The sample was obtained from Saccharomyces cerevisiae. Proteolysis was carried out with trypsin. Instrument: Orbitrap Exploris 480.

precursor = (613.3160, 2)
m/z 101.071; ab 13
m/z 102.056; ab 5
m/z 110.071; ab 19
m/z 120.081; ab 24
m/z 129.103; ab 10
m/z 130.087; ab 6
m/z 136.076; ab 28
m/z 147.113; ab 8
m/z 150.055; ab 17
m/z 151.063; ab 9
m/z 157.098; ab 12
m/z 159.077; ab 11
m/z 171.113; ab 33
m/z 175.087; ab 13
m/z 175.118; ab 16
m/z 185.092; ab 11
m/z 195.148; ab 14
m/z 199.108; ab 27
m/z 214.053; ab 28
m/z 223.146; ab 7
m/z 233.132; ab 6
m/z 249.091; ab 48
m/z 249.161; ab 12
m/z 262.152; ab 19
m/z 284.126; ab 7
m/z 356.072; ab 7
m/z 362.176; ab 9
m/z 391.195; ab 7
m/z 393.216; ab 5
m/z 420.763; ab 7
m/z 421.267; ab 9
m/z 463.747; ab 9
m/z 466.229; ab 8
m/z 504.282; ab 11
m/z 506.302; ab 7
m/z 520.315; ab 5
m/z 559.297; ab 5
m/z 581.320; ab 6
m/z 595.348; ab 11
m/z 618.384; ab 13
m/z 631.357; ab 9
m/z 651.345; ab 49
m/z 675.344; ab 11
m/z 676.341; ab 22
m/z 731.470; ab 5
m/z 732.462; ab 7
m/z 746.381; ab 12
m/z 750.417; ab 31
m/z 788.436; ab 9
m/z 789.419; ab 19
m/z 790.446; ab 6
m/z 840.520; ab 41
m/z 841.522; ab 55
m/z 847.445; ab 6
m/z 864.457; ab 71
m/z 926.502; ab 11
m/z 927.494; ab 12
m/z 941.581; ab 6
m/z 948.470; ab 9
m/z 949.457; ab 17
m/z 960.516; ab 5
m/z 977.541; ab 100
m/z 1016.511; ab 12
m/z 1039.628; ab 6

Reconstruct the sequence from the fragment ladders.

The 2+ precursor at m/z 613.3160 corresponds to a neutral mass of 1224.617 Da.

y fragments, read from the C-terminus, starting with one water and one proton (19.018):
y1 175.118: +156.100 = R
y2 262.152: +87.034 = S
y3 391.195: +129.043 = E
y4 504.282: +113.087 = L/I
y5 651.345: +147.063 = F
y6 750.417: +99.072 = V
y7 864.457: +114.040 = N
y8 977.541: +113.084 = L/I
Mass difference, last y ion to MH+: 248.08 = a gap that could be M(+15.99) + T

Start at 1.007 (a proton) and follow the b series from the N-terminus:
b2 249.091: +248.084 = a gap that could be M(+15.99) + T
b3 362.176: +113.085 = L/I

So far the sequence reads [248.084]LNVFLESR, with masses in place of the unread parts. L = Leu or Ile.

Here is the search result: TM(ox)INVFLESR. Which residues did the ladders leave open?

- TM(ox): calculated 248.083, observed 248.084
The whole peptide comes to 1224.617 Da, against 1224.617 measured.

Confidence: 99%
Identified fragments: 102.056 -> imm. E, 120.081 -> imm. F, 175.118 -> y1, 185.092 -> b2-CH4SO, 249.091 -> b2, 262.152 -> y2, 362.176 -> b3, 391.195 -> y3, 504.282 -> y4, 581.320 -> p-CH4SO++, 651.345 -> y5, 750.417 -> y6, 847.445 -> y7-NH3, 864.457 -> y7, 960.516 -> y8-NH3, 977.541 -> y8